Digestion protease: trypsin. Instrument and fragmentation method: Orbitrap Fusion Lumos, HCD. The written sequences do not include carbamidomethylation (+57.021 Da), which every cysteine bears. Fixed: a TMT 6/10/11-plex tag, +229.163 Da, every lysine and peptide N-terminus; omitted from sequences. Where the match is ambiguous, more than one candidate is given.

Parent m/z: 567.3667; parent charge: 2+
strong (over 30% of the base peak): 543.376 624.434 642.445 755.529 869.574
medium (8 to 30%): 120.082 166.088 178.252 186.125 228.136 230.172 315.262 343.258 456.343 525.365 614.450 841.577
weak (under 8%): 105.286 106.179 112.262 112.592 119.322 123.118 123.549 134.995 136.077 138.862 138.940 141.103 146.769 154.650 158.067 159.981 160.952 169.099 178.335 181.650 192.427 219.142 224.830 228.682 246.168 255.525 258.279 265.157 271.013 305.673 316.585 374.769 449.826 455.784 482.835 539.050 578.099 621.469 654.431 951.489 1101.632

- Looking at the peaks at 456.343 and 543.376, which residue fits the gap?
  Subtraction gives 87.033, which matches the residue mass of serine (S) (87.032).

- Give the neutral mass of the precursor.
  1132.719 Da [(m/z − 1.00728) × 2].

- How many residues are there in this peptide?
  Residues: 8.

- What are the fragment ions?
  166.088 -> y(1) +F; 265.157 -> y(2) +V; 343.258 -> b(1) +L; 456.343 -> b(2) +I; 543.376 -> b(3) +S; 642.445 -> b(4) +V; 755.529 -> b(5) +I; 869.574 -> b(6) +N; 525.365 -> b(3)-H2O; 624.434 -> b(4)-H2O; 315.262 -> a(1); 614.450 -> a(4); 841.577 -> a(6); 228.136 -> internal IN; 120.082 -> F immonium; 230.172 -> whole tag

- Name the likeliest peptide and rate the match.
  LISVINVF, 99%